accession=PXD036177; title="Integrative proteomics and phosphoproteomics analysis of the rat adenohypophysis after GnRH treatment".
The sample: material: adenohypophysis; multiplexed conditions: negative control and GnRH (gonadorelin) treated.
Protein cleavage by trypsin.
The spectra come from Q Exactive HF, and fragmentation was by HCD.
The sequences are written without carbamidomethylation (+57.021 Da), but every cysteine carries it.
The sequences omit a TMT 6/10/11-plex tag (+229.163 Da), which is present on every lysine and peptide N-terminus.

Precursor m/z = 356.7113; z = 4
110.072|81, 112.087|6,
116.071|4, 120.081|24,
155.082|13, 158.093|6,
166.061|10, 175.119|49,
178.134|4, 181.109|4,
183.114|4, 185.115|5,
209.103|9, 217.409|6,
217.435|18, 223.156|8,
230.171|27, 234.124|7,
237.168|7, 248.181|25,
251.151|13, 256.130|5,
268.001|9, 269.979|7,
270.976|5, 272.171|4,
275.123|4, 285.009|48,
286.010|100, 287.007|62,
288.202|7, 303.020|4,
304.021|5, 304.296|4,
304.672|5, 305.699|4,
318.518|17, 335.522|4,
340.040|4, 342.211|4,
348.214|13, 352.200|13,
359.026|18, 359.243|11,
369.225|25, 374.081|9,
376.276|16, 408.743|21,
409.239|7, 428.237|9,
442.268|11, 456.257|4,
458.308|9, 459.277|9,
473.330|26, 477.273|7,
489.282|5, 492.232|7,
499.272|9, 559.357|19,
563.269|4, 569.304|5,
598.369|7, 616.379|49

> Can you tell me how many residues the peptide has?
Number of residues: 8.

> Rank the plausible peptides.
QTFAHHPK (probable, 95%)

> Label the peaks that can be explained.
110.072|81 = imm(H), 112.087|6 = n/a,
116.071|4 = n/a, 120.081|24 = imm(F),
155.082|13 = n/a, 158.093|6 = n/a,
166.061|10 = n/a, 175.119|49 = n/a,
178.134|4 = n/a, 181.109|4 = n/a,
183.114|4 = n/a, 185.115|5 = n/a,
209.103|9 = n/a, 217.409|6 = n/a,
217.435|18 = n/a, 223.156|8 = n/a,
230.171|27 = whole tag, 234.124|7 = n/a,
237.168|7 = y2 2+, 248.181|25 = n/a,
251.151|13 = n/a, 256.130|5 = n/a,
268.001|9 = n/a, 269.979|7 = n/a,
270.976|5 = n/a, 272.171|4 = n/a,
275.123|4 = n/a, 285.009|48 = n/a,
286.010|100 = n/a, 287.007|62 = n/a,
288.202|7 = n/a, 303.020|4 = n/a,
304.021|5 = n/a, 304.296|4 = n/a,
304.672|5 = n/a, 305.699|4 = y3 2+,
318.518|17 = n/a, 335.522|4 = n/a,
340.040|4 = n/a, 342.211|4 = n/a,
348.214|13 = n/a, 352.200|13 = n/a,
359.026|18 = n/a, 359.243|11 = n/a,
369.225|25 = n/a, 374.081|9 = n/a,
376.276|16 = y1, 408.743|21 = n/a,
409.239|7 = n/a, 428.237|9 = n/a,
442.268|11 = n/a, 456.257|4 = n/a,
458.308|9 = n/a, 459.277|9 = b2,
473.330|26 = y2, 477.273|7 = n/a,
489.282|5 = n/a, 492.232|7 = n/a,
499.272|9 = n/a, 559.357|19 = n/a,
563.269|4 = n/a, 569.304|5 = n/a,
598.369|7 = n/a, 616.379|49 = n/a

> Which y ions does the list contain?
y1, y2 and y3.

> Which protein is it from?
Zinc finger protein interacting with ribonucleoprotein K (Zik1, M0RA43), residues 203 to 210.